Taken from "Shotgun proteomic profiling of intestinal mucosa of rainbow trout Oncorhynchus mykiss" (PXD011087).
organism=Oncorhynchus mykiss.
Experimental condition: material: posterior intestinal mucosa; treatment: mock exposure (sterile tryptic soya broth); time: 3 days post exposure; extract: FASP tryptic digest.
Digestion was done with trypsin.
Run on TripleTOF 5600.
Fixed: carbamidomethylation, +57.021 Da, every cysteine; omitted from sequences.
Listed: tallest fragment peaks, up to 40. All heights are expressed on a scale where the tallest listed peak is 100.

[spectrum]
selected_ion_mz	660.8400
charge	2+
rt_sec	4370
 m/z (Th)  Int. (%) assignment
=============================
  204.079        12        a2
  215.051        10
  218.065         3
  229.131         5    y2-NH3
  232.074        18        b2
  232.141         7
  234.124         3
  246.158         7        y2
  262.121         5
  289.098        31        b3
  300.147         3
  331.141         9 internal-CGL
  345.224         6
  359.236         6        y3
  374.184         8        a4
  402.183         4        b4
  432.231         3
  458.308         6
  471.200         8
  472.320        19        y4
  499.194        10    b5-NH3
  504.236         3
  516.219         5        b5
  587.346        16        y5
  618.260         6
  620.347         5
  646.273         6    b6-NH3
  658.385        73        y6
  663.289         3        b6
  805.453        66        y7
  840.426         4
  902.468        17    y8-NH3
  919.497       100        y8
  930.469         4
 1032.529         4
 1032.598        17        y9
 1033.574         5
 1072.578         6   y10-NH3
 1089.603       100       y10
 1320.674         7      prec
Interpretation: ACGLNFADLLAR
Chance of being right: 70%
Other possibilities: ACGLNFAELLGR (25%)
Measured neutral mass: 1319.665 Da